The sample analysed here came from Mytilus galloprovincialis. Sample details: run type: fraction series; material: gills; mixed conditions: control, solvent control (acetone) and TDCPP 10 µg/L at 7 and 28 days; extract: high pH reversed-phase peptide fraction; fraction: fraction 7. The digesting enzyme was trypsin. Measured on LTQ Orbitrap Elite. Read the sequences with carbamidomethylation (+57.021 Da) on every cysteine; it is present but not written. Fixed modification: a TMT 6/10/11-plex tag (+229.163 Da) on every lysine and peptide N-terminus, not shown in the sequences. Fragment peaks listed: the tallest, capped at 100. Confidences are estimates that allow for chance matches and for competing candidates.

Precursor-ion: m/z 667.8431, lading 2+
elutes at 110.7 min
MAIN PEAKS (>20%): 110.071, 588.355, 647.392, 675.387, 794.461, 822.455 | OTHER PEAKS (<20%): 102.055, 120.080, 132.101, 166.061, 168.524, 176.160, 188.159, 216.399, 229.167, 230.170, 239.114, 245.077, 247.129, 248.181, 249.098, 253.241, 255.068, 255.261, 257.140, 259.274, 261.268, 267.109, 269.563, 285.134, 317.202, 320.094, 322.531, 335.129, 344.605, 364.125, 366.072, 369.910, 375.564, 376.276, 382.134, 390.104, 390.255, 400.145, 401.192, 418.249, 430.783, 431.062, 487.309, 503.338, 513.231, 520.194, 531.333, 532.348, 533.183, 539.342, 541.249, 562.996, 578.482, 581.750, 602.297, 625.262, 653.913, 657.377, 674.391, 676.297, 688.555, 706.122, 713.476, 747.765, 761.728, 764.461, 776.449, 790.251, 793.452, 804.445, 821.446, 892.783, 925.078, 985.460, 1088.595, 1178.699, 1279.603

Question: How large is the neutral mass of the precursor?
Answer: The calculation (m/z − 1.00728) × 2 returns 1333.672 Da.

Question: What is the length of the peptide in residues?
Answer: 10 residues.

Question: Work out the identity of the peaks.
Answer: 675.387: b5, 110.071: imm(H), 822.455: b6, 794.461: a6, 588.355: b4, 647.392: a5, 657.377: b5-H2O, 120.080: imm(F), 230.170: whole tag, 418.249: b2, 804.445: b6-H2O, 531.333: b3, 267.109: int. HE, 239.114: int. HE-CO, 513.231: y4, 317.202: b1, 503.338: a3, 382.134: int. HED, 364.125: int. HED-H2O, 390.255: a2, 249.098: int. HE-H2O, 257.140: int. FH-CO, 285.134: int. FH, 602.297: b9^2, 132.101: y1, 247.129: y2, 102.055: imm(E), 245.077: int. ED

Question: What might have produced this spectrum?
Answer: STIGSFHEDL [almost certain]